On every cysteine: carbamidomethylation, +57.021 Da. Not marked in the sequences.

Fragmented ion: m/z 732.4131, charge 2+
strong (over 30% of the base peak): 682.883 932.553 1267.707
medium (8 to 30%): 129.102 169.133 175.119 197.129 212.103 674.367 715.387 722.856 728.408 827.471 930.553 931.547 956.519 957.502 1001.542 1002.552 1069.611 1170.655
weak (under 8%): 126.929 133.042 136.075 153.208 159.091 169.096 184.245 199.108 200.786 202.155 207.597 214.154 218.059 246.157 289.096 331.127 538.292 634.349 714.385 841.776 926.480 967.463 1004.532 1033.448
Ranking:
* VPPTLEVTQQPVR | 99%
Chemical formula: C65H110N18O20; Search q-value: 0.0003; Residues whose order the peaks leave open: T8-V12
Annotated peaks: a2 169.13, y1 175.12, b2 197.13, internal-PT 199.11, internal-PPTLE 538.29, y11++ 634.35, y12-NH3++ 674.37, y12++ 682.88, y6 728.41, y7 827.47, y8 956.52, y9 1069.61, y10 1170.66, y11 1267.71

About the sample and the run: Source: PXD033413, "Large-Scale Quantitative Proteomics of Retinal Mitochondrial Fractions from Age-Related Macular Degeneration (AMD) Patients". organism=Homo sapiens. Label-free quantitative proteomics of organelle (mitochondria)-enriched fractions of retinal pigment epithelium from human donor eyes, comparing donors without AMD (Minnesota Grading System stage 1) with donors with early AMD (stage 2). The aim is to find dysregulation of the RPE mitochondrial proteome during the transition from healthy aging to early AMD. Conditions of this sample: material: retinal pigment epithelium, organelle-enriched fraction; clinical group: no AMD (Minnesota Grading System stage 1). Enzymatic digestion was performed using trypsin. Instrument for these spectra: Orbitrap Fusion Lumos.